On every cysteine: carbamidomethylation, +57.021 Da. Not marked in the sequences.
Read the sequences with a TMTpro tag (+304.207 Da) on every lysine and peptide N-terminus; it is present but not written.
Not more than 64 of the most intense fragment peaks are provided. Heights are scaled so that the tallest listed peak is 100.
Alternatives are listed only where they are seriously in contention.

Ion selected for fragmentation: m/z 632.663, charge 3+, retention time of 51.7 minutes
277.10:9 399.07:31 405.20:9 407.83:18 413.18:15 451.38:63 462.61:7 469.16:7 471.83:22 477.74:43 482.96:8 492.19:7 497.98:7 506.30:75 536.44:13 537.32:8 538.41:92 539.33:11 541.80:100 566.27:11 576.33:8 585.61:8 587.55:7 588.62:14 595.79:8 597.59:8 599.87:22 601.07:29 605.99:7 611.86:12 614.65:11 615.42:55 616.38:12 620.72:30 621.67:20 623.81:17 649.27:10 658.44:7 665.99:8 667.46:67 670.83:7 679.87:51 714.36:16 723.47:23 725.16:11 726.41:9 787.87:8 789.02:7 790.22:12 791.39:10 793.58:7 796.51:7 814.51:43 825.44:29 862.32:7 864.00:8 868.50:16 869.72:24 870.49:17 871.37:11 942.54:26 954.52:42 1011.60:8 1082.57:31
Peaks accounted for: 541.80 b7++, 538.41 y2, 506.30 b6++, 667.46 y3, 451.38 y1, 615.42 b8++, 679.87 b9++, 814.51 y4, 477.74 b5++, 954.52 b5, 1082.57 b7, 825.44 b4, 942.54 y6, 471.83 y6++, 407.83 y4++, 868.50 y5-NH3, 536.44 y7++, 539.33 y2 M+1, 1011.60 b6, 670.83 b9-H2O++, 796.51 y4-H2O
Peptide candidates:
* FCNVEGAFESK [0.99]
Mods: only the fixed ones; Theoretical neutral mass: 1894.9744 Da; Bonds covered: 7 of 10; Organism: Homo sapiens; Precursor neutral mass: 1894.967 Da

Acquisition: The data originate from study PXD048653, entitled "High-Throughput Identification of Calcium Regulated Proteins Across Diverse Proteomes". The origin of the sample is Homo sapiens. Conditions of this sample: strain: HEK293T; material: cell lysate, soluble fraction after heating; treatment: thermal gradient 42-62 °C (PISA); fraction: 2. Peptides were produced with trypsin as the protease. Recorded with CID fragmentation (instrument: Orbitrap Eclipse). MS2 resolution: low (0.5 m/z tolerance).